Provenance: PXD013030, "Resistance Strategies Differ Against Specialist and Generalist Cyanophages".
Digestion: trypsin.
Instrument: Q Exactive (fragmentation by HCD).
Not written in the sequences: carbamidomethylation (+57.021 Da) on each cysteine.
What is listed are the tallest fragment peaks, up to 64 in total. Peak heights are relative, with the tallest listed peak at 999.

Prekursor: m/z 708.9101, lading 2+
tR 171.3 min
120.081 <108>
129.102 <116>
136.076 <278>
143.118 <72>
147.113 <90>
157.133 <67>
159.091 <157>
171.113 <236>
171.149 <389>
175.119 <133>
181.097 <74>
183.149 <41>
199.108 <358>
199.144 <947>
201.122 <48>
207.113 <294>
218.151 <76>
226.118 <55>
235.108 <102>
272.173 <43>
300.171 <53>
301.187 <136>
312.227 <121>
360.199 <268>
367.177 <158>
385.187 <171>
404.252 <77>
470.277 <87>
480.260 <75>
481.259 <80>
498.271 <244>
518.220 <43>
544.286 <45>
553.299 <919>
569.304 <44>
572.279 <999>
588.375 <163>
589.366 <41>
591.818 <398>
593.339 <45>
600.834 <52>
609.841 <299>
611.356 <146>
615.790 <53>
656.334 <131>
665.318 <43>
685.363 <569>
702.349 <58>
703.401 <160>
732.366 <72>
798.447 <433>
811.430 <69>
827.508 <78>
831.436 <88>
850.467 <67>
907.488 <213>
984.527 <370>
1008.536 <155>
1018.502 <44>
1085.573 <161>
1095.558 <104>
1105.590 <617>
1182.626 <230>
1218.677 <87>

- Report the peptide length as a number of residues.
  Length: 14 residues.

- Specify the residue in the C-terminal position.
  Lysine, written K.

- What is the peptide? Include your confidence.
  {"VVLPTGFN[+0.9840]AISVAK": "secure"}

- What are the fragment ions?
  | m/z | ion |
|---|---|
| 147.113 | y1 |
| 218.151 | y2 |
| 404.252 | y4 |
| 588.375 | y6 |
| 703.401 | y7 |
| 850.467 | y8 |
| 907.488 | y9 |
| 1008.536 | y10 |
| 1105.590 | y11 |
| 553.299 | y11++ |
| 1218.677 | y12 |
| 609.841 | y12++ |
| 199.144 | b2 |
| 312.227 | b3 |
| 129.102 | y1-H2O |
| 201.122 | y2-NH3 |
| 600.834 | y12-H2O++ |
| 811.430 | b8-H2O |
| 171.149 | a2 |
| 143.118 | internal VA-CO |
| 171.113 | internal VA |
| 181.097 | internal PT-H2O |
| 199.108 | internal PT |
| 120.081 | imm(F) |

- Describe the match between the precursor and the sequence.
  The error is +2.3 ppm, given a calculated m/z of 708.9085.

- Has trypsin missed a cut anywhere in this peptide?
  It has none.